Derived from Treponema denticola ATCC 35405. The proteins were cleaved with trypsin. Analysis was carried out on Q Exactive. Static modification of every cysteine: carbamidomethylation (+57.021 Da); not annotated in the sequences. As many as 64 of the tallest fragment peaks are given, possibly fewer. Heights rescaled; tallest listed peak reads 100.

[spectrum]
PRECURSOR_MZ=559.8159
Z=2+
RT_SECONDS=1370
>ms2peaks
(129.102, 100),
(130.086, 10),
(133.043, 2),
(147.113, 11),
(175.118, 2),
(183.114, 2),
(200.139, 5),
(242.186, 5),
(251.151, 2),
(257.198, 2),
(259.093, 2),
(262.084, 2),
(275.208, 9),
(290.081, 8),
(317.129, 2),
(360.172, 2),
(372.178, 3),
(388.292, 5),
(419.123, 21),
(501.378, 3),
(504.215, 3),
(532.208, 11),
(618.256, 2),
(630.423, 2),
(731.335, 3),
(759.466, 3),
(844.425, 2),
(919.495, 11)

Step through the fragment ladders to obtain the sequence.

Precursor (2+) at m/z 559.8159: neutral mass 1117.617 Da.

From a start of water plus a proton (19.018), the y ions read from the C-terminal end:
y1 147.113: +128.095 = K
y2 275.208: +128.095 = K
y3 388.292: +113.084 = L/I
y4 501.378: +113.086 = L/I
y5 630.423: +129.045 = E
y6 759.466: +129.043 = E
y7 919.495: +160.029 = C(+57.02)
Remaining mass between the last y ion and MH+: 199.13 = a gap, perhaps A + K

The b ions, taken from the N-terminus, build up from a proton (1.007):
b2 200.139: +199.132 = a gap, perhaps A + K
b3 360.172: +160.033 = C(+57.02)
b5 618.256: +258.084 = perhaps E + E
b6 731.335: +113.079 = L/I
b7 844.425: +113.090 = L/I
The whole peptide (MH+ - H2O) lies 256.19 above the last b ion, matching perhaps K + K

These singly charged ions give only part of the sequence: <199.132>CEELLKK. L = Leu or Ile.

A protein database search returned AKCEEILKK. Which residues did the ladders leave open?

199.132: AK, 199.132 by calculation
Calculated mass 1117.617 Da; observed 1117.617 Da.

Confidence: 0.99
Peak labels:
y1 +K 147.113
y2 +K 275.208
y3 +L 388.292
y4 +I 501.378
y5 +E 630.423
y6 +E 759.466
y7 +C 919.495
b2 +AK 200.139
b3 +C 360.172
b5 +EE 618.256
b6 +I 731.335
b7 +L 844.425
y1-H2O 129.102
y1-NH3 130.086
y2-H2O 257.198
b2-NH3 183.114
int EEI 372.178
int CEE 419.123
int CEEI 532.208
immonium C(cam) 133.043